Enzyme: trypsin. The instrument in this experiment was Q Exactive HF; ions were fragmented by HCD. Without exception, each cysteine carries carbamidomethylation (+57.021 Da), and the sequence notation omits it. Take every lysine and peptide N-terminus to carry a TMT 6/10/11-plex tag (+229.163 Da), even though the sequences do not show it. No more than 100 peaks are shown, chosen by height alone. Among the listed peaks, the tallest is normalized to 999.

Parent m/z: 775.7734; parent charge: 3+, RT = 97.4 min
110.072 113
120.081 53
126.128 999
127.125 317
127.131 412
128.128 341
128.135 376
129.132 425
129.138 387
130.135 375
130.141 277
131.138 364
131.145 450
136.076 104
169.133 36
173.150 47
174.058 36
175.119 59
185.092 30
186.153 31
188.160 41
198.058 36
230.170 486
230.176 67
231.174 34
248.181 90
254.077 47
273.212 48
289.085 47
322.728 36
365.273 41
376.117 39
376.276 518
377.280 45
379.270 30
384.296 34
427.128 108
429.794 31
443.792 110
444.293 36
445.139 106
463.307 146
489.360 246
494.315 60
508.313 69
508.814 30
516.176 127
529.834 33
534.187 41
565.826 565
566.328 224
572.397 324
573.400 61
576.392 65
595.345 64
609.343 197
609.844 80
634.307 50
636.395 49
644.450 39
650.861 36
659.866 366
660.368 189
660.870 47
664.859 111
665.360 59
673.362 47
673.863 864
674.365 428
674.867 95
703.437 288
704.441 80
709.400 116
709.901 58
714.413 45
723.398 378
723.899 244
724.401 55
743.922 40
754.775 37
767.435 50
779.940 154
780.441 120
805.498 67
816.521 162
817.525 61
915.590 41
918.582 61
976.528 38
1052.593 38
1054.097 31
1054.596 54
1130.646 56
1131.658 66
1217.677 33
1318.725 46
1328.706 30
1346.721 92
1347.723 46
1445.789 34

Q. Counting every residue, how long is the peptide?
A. Its length is 14 residues.

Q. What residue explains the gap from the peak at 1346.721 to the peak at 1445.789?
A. The separation is 99.068, consistent with valine (V) at residue mass 99.068.

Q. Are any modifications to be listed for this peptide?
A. Yes. Mods: oxidation on M12.

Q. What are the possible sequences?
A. GKIEEDSEVLMM[+15.9949]IK
ID confidence: probable, 95%

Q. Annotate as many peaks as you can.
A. y1 at 376.276, y2 at 489.360, y3 at 636.395, y4 at 767.435, b2 at 644.450, b2++ at 322.728, b3++ at 379.270, b4++ at 443.792, b5++ at 508.313, b6 at 1130.646, b6++ at 565.826, b7 at 1217.677, b7++ at 609.343, b8 at 1346.721, b8++ at 673.863, b9 at 1445.789, b9++ at 723.398, b10++ at 779.940, y3-CH4SO at 572.397, y4-CH4SO at 703.437, y5-CH4SO at 816.521, y6-CH4SO at 915.590, y8-CH4SO at 1131.658, b8-H2O at 1328.706, b8-H2O++ at 664.859, a8 at 1318.725, cleaved tag at 230.170, reporter at 126.128, reporter at 127.125, reporter at 127.131, reporter at 128.128, reporter at 128.135, reporter at 129.132, reporter at 129.138, reporter at 130.135, reporter at 130.141, reporter at 131.138, reporter at 131.145, cleaved tag 13C at 231.174, y1 13C at 377.280, b4++ 13C at 444.293, b5++ 13C at 508.814, b6++ 13C at 566.328, y3-CH4SO 13C at 573.400, b7++ 13C at 609.844, b8-H2O++ 13C at 665.360, b8++ 13C at 674.365, b8++ 13C2 at 674.867, y4-CH4SO 13C at 704.441, b9++ 13C at 723.899, b9++ 13C2 at 724.401, b10++ 13C at 780.441, y5-CH4SO 13C at 817.525, b8 13C at 1347.723